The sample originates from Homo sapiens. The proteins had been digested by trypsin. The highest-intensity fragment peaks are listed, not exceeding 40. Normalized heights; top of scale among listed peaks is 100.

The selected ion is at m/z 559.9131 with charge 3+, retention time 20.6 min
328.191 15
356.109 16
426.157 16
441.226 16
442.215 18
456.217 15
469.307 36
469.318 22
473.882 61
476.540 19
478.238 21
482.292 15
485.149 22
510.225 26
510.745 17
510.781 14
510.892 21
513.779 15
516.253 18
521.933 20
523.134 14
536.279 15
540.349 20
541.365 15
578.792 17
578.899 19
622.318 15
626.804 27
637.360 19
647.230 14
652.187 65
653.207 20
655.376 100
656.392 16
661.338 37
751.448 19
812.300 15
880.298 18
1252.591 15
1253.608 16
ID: EEPS[+79.9663]EEEIDAPKPK, 99%
PTMs: phosphorylation on S4 | Formula: C68H109N16O31P | Monoisotopic mass: 1676.7182 Da | Mass error: -0.5 ppm | Bond coverage: 6 of 13 | Protein: Nucleolar RNA helicase 2 (DDX21, Q9NR30) | Residues: 118-131 | Organism: Homo sapiens | Neutral mass: 1676.717 Da | Cleavage: one end was not made by the enzyme | Order not fixed by the main ion series: P3-S4, E6-I8, P11-K14
Peak assignments:
469.318: y4
540.349: y5
655.376: y6
328.191: y6^2+
513.779: y9^2+
473.882: y12^3+
523.134: b4
652.187: b5
637.360: y6-H2O
661.338: y12-H3PO4^2+
812.300: b7-H3PO4